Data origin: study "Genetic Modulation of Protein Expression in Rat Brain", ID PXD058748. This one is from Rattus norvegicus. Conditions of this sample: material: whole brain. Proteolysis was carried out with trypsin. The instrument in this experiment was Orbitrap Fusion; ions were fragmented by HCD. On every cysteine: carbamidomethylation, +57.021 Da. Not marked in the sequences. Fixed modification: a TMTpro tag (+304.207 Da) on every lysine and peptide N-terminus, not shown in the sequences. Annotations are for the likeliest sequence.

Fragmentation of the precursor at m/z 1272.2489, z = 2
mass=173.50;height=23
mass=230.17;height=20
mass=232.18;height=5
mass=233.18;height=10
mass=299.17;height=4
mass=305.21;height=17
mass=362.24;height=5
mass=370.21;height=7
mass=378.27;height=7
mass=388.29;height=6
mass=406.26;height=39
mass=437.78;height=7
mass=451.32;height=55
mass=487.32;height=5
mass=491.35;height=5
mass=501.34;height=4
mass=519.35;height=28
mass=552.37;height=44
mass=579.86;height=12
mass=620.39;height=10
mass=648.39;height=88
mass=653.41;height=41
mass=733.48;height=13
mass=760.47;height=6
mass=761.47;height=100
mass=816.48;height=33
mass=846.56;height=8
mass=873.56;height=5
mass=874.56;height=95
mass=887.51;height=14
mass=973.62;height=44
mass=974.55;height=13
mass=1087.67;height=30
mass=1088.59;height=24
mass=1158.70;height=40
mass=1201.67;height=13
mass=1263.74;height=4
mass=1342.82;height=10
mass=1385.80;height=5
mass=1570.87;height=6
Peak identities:
internal NAI: 299.17
cleaved tag: 305.21
internal NAIA: 370.21
a1: 378.27
b1: 406.26
y1: 451.32
a2: 491.35
b2-H2O: 501.34
b2: 519.35
y2: 552.37
a3: 620.39
b3: 648.39
y3: 653.41
a4: 733.48
b4: 761.47
y4: 816.48
a5: 846.56
b5: 874.56
y5: 887.51
b6: 973.62
y6: 974.55
b7: 1087.67
y7: 1088.59
b8: 1158.70
y8: 1201.67
p-NH3²⁺: 1263.74
b10: 1342.82
y10: 1385.80
y12: 1570.87
First choice: TLELLVNAIAINSAYTTK (secure)
Modified residues: only the fixed ones
Calculated monoisotopic mass: 2542.4867 Da
Precursor error: -1.4 ppm
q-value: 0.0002
Protein: Plasma membrane calcium-transporting ATPase 2 (Atp2b2, P11506)